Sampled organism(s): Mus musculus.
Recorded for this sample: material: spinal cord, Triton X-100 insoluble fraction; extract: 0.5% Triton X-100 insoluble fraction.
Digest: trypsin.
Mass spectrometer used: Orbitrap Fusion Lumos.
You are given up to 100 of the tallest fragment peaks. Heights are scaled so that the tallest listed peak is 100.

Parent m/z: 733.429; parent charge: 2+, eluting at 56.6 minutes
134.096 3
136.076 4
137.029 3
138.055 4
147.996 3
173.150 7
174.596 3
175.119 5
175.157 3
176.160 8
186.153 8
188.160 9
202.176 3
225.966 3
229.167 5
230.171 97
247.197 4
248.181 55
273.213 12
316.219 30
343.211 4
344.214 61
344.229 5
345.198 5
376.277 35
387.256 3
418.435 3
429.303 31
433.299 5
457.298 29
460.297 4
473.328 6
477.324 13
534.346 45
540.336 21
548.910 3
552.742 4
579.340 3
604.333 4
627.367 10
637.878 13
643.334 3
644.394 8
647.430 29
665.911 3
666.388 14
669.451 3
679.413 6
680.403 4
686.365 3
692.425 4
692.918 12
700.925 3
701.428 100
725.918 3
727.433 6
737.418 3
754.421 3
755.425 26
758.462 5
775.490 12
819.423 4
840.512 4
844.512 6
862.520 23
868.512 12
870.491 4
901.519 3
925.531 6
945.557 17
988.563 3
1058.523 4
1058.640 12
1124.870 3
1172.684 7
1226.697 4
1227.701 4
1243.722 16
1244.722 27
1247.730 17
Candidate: (tmt)-NLM(ox)SQLGTK(tmt) [0.99]
Theoretical neutral mass: 1464.8376 Da
Intensity explained: 63%
Cleavages seen: 8 of 8
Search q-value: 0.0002
From protein: Syntaxin-12 (Stx12, Q9ER00)
Location: 45-53
Species: Mus musculus
Precursor neutral mass: 1464.843 Da
Assigned peaks: 376.277 is y1 | 477.324 is y2 | 534.346 is y3 | 647.430 is y4 | 775.490 is y5 | 862.520 is y6 | 344.214 is b1 | 457.298 is b2 | 604.333 is b3 | 819.423 is b5 | 460.297 is y2-NH3 | 758.462 is y5-NH3 | 844.512 is y6-H2O | 945.557 is y7-CH4SO | 1058.640 is y8-CH4SO | 540.336 is b3-CH4SO | 627.367 is b4-CH4SO | 755.425 is b5-CH4SO | 868.512 is b6-CH4SO | 925.531 is b7-CH4SO | 316.219 is a1 | 429.303 is a2 | 701.428 is p-CH4SO(2+) | 230.171 is cleaved tag